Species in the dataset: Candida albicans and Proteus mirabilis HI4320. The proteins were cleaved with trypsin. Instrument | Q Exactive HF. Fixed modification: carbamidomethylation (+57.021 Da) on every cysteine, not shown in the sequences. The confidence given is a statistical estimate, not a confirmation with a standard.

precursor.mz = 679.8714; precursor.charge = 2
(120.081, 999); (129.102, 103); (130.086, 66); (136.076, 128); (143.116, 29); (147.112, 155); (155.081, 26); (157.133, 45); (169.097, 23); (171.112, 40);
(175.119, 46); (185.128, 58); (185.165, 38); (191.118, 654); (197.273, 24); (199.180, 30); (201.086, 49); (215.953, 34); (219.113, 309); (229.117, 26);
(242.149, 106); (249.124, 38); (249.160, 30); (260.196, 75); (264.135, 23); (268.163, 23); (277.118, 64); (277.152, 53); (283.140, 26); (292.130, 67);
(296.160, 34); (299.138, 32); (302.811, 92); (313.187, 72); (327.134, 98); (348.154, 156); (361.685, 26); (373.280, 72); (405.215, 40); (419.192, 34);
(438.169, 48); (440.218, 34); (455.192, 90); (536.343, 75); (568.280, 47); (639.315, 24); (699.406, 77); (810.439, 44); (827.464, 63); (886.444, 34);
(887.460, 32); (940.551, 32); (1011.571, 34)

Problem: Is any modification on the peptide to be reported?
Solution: Negative.

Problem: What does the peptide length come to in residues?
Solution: 11 amino acid residues.

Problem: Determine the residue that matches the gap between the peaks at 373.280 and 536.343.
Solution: Difference 163.063, in line with tyrosine (Y) (residue mass 163.063).

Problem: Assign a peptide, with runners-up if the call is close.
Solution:
* AFEAIQYYLLK - confident

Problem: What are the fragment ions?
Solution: 147.112 = y1; 260.196 = y2; 373.280 = y3; 536.343 = y4; 699.406 = y5; 827.464 = y6; 940.551 = y7; 219.113 = b2; 348.154 = b3; 419.192 = b4; 129.102 = y1-H2O; 130.086 = y1-NH3; 810.439 = y6-NH3; 191.118 = a2; 157.133 = AI-CO internal; 185.128 = AI internal; 201.086 = EA internal; 242.149 = IQ internal; 249.124 = FE-CO internal; 249.160 = YL-CO internal; 264.135 = QY-CO internal; 277.118 = FE internal; 277.152 = YL internal; 292.130 = QY internal; 299.138 = YY-CO internal; 313.187 = AIQ internal; 327.134 = YY internal; 405.215 = IQY internal; 440.218 = YYL internal; 455.192 = QYY internal; 120.081 = F immonium; 136.076 = Y immonium

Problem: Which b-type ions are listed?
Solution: b2, b3 and b4.

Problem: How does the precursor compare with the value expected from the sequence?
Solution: With a calculated m/z of 679.8714, the error comes to 0.0 ppm.

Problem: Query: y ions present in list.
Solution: y1, y2, y3, y4, y5, y6 and y7.